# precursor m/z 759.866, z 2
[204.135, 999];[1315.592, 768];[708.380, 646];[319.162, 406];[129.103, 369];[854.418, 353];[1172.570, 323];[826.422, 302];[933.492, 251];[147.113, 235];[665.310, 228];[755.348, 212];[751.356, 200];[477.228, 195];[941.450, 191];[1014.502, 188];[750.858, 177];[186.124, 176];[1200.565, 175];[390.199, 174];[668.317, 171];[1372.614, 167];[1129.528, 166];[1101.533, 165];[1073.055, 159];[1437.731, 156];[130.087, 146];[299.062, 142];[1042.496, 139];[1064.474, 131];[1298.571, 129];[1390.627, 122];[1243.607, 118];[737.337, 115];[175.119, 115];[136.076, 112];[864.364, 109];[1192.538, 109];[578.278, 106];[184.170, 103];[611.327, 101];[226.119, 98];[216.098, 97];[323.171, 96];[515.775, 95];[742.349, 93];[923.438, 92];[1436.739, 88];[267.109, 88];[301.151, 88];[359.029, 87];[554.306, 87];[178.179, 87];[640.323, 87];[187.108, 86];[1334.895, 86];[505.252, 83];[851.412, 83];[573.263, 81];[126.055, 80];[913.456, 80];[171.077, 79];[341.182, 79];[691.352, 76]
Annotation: 147.113 y1; 204.135 y2; 319.162 y3; 390.199 y4; 477.228 y5; 578.278 y6; 665.310 y7; 851.412 y9; 505.252 b4; 668.317 b5; 755.348 b6; 854.418 b7; 941.450 b8; 1042.496 b9; 1129.528 b10; 1200.565 b11; 1315.592 b12; 1372.614 b13; 129.103 y1-18; 130.087 y1-17; 186.124 y2-18; 187.108 y2-17; 301.151 y3-18; 737.337 b6-18; 923.438 b8-18; 1298.571 b12-17; 640.323 a5; 826.422 a7; 913.456 a8; 1014.502 a9; 1101.533 a10; 1172.570 a11; 750.858 precursor-18^2+; 751.356 precursor-17^2+; 136.076 immonium Y
Top candidate: RSNFYSVSTSADGK
Probability: 99%
Runners-up: none in contention
Mods: none; Formula: C64H99N19O24; Explained intensity: 68%; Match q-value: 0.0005; Neutral mass: 1517.717 Da; Termini: one end was not made by the enzyme; Residues the ladder does not order: R1-F4

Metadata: Protein digestion was performed with trypsin. Fragmentation was carried out by HCD, with Orbitrap Fusion Lumos as the instrument.